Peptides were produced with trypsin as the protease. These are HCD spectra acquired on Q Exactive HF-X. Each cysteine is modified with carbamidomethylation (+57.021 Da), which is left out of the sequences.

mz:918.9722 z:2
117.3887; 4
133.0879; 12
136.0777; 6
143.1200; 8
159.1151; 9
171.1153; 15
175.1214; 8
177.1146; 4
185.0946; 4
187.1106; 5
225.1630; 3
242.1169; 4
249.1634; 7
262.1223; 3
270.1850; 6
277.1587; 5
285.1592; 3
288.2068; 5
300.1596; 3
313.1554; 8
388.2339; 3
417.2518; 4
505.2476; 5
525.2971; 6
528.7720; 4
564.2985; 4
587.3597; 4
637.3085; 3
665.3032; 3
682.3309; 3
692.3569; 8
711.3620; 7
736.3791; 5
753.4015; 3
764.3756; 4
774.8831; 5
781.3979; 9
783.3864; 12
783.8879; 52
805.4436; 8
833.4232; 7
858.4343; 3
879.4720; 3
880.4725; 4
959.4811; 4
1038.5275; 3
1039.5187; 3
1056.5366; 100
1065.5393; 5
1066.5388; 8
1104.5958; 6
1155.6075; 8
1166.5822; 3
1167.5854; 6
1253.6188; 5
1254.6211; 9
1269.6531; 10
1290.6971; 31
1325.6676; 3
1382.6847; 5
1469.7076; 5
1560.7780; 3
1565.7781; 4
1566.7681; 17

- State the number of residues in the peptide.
  Residues: 16.

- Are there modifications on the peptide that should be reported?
  No.

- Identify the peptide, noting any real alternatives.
  LYGSFNVPTFGEHNVR
Match confidence: near certain

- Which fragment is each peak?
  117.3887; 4 none
133.0879; 12 none
136.0777; 6 immonium Y
143.1200; 8 none
159.1151; 9 none
171.1153; 15 none
175.1214; 8 y1
177.1146; 4 none
185.0946; 4 none
187.1106; 5 none
225.1630; 3 none
242.1169; 4 none
249.1634; 7 a2
262.1223; 3 none
270.1850; 6 none
277.1587; 5 b2
285.1592; 3 none
288.2068; 5 none
300.1596; 3 none
313.1554; 8 none
388.2339; 3 y3
417.2518; 4 none
505.2476; 5 none
525.2971; 6 y4
528.7720; 4 y9 2+
564.2985; 4 none
587.3597; 4 none
637.3085; 3 y5-NH3
665.3032; 3 b6-NH3
682.3309; 3 b6
692.3569; 8 none
711.3620; 7 y6
736.3791; 5 none
753.4015; 3 a7
764.3756; 4 b7-NH3
774.8831; 5 none
781.3979; 9 b7
783.3864; 12 none
783.8879; 52 none
805.4436; 8 none
833.4232; 7 none
858.4343; 3 y7
879.4720; 3 none
880.4725; 4 none
959.4811; 4 y8
1038.5275; 3 y9-H2O
1039.5187; 3 y9-NH3
1056.5366; 100 y9
1065.5393; 5 none
1066.5388; 8 none
1104.5958; 6 none
1155.6075; 8 y10
1166.5822; 3 none
1167.5854; 6 none
1253.6188; 5 none
1254.6211; 9 none
1269.6531; 10 y11
1290.6971; 31 none
1325.6676; 3 none
1382.6847; 5 none
1469.7076; 5 none
1560.7780; 3 y14
1565.7781; 4 none
1566.7681; 17 none
Likely interfering peptide: GIVPSGASTGEYEAVELR (2+, m/z 917.98): b2 at 171.1153, b3 at 270.1850, y2 at 288.2068, y3 at 417.2518, y5 at 587.3597, y7 at 879.4720, y9 at 1065.5393, y10 at 1166.5822, y11 at 1253.6188